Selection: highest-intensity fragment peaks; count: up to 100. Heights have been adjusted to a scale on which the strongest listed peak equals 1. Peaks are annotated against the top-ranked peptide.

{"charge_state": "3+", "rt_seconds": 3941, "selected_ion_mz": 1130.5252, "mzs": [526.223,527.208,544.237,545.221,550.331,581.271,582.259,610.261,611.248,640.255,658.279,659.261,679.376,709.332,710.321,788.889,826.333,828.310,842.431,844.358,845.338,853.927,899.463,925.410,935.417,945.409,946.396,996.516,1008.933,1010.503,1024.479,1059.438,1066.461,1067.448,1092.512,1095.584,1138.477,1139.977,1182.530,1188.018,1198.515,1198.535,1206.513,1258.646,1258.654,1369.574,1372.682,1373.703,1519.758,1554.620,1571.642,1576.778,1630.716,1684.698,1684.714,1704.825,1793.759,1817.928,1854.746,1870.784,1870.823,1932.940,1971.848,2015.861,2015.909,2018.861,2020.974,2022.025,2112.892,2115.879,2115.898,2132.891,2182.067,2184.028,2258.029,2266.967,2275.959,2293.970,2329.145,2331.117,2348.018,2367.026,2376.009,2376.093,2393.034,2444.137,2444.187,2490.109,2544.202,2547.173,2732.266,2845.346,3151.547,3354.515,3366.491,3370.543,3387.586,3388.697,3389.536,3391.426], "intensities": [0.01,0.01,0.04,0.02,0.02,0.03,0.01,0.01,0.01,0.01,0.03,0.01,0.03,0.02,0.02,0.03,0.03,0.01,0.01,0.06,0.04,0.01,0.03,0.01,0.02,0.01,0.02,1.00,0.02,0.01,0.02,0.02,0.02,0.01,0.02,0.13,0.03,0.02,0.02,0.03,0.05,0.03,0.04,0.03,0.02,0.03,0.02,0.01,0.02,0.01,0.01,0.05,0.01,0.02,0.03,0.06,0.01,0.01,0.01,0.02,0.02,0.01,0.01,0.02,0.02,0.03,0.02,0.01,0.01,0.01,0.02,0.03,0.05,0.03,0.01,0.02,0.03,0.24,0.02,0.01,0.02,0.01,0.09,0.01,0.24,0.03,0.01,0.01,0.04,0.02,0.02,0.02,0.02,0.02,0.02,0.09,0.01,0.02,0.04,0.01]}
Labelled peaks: [(550.33, "y_4"), (679.38, "y_5 +E"), (842.43, "y_6 +Y"), (899.46, "y_7 +G"), (996.52, "y_8 +P"), (1095.58, "y_9 +V"), (1258.65, "y_10 +Y"), (1372.68, "y_11 +N"), (1519.76, "y_12 +F"), (1576.78, "y_13 +G"), (788.89, "y_13 2+"), (1704.83, "y_14 +Q"), (1817.93, "y_15 +I"), (1932.94, "y_16 +N[Deamidated]"), (1010.50, "y_17 2+ +S"), (2444.14, "y_20 +NFY"), (2845.35, "y_23 +NWT"), (544.24, "b_5"), (658.28, "b_6 +N"), (844.36, "b_7 +W"), (945.41, "b_8 +T"), (1059.44, "b_9 +N"), (1206.51, "b_10 +F"), (1369.57, "b_11 +Y"), (1571.64, "b_13 +SN[Deamidated]"), (1684.71, "b_14 +I"), (2293.97, "b_19"), (2393.03, "b_20 +V"), (2490.11, "b_21 +P"), (526.22, "b_5-H2O"), (527.21, "b_5-NH3"), (826.33, "b_7-H2O"), (1554.62, "b_13-NH3"), (2112.89, "b_18-H2O"), (2275.96, "b_19-H2O"), (2376.01, "b_20-NH3")]
Proposed peptides:
1. ETQNANWTNFYSN[Deamidated]IQGFNYVPGYEYVLR isolated at M+1	very likely
PTMs: deamidation on N13 | Elemental formula: C156H214N38O48 | Share of listed intensity explained: 65% | Bonds covered: 20 of 27 | Taxon: Chryseobacterium nematophagum

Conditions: Sample source (organism): Chryseobacterium nematophagum. Protease: trypsin. The peptides were measured on timsTOF HT.